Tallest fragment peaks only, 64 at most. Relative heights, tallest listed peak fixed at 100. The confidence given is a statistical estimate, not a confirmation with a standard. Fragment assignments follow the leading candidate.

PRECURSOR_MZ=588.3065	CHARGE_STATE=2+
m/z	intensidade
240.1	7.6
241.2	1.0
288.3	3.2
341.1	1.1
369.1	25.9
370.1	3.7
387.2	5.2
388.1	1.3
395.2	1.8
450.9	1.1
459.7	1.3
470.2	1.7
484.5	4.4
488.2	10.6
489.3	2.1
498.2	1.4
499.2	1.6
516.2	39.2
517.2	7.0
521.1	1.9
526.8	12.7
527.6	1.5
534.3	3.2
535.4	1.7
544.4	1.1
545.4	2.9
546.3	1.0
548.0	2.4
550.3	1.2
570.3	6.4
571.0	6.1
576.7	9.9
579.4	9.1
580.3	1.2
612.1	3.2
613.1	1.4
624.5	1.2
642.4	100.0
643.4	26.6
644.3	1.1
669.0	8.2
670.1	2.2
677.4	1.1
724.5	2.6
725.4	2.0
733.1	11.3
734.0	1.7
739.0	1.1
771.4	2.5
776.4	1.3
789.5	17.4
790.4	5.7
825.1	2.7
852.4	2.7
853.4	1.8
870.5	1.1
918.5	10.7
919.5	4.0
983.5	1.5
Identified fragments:
b2-H2O+	240.1
y2+	288.3
b3-H2O+	369.1
y4+	488.2
y4+ isotope	489.3
b4-H2O+	516.2
b4+	534.3
y5+	545.4
y5+ isotope	546.3
prec-H2O++	579.4
y6+	642.4
y6+ isotope	643.4
b7-H2O+	771.4
y7+	789.5
y7+ isotope	790.4
y8+	918.5
y8+ isotope	919.5
Assignment: EQEFPGTVIR
ID confidence: near certain
Modified residues: none; Elemental formula: C52H82N14O17; Monoisotopic mass: 1174.5982 Da; Error: +0.2 ppm; Explained intensity: 68%; Backbone bonds with an ion: 6 of 9; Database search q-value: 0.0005; Organism: Ceratopteris richardii

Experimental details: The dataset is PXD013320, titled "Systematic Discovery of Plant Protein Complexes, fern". Sampled organism(s): Ceratopteris richardii. The digest was prepared with trypsin. The mass spectrometer used for acquisition was Orbitrap Fusion. The fragment scans are low resolution (about ±0.5 m/z).